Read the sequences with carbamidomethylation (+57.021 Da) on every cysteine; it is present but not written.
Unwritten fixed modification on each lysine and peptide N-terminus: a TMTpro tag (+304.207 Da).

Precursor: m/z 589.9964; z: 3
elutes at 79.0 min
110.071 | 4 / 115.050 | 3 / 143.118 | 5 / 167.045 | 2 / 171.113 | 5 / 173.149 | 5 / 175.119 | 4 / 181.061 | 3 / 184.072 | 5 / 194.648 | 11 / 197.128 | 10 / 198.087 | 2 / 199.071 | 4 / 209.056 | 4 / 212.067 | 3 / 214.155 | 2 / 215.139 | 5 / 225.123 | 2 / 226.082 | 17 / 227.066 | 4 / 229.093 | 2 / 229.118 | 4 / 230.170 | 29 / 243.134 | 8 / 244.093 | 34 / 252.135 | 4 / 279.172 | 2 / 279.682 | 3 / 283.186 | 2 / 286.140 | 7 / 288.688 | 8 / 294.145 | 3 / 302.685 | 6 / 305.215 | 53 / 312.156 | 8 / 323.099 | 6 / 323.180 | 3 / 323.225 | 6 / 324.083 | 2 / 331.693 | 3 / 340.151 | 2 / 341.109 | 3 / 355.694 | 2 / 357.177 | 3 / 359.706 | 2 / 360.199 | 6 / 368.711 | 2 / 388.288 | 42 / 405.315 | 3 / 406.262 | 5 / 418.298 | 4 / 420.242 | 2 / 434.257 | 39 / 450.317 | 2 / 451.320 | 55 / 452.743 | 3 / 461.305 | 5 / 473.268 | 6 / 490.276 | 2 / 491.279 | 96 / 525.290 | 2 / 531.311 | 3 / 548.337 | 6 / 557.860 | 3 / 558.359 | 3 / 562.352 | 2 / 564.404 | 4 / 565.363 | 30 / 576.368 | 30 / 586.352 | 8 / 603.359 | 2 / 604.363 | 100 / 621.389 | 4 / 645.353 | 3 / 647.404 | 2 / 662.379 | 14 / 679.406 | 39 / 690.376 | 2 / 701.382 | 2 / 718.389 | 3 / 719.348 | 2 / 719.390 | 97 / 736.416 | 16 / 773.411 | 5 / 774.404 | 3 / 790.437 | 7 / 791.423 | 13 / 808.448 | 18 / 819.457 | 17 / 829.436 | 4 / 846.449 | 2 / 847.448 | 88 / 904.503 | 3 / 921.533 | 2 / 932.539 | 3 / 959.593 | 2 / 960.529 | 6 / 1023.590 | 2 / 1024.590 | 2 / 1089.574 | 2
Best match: EGIDQLENNK
Match confidence: 99%
Runners-up: none
Modified residues: only the fixed ones; Formula: C63[13C]14H128N16[15N]4O26; Calculated mass: 1766.9660 Da; Mass error: +0.8 ppm; Backbone bonds with an ion: 9 of 9; Taxon: Homo sapiens; Neutral mass: 1766.967 Da; Order not shown by the fragments: none
Explained peaks: 143.118: int(GI-CO), 171.113: int(GI), 215.139: int(LE-CO), 225.123: int(LE-H2O), 229.093: int(NN), 229.118: int(ID), 243.134: int(LE), 244.093: int(DQ), 283.186: y2++, 286.140: int(GID), 305.215: intact tag, 331.693: y3-NH3++, 357.177: int(IDQ), 406.262: a1, 434.257: b1, 451.320: y1, 473.268: b2-H2O, 491.279: b2, 548.337: y2-NH3, 565.363: y2, 576.368: a3, 586.352: b3-H2O, 604.363: b3, 662.379: y3-NH3, 679.406: y3, 701.382: b4-H2O, 719.390: b4, 790.437: y4-H2O, 791.423: y4-NH3, 808.448: y4, 819.457: a5, 829.436: b5-H2O, 847.448: b5, 904.503: y5-NH3, 921.533: y5, 932.539: a6, 960.529: b6, 1089.574: b7

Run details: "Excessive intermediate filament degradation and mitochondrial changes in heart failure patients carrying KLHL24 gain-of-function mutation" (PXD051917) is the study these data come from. The sample originates from Homo sapiens. Digestion enzyme: trypsin. Fragmentation was carried out by HCD, with Orbitrap Exploris 480 as the instrument.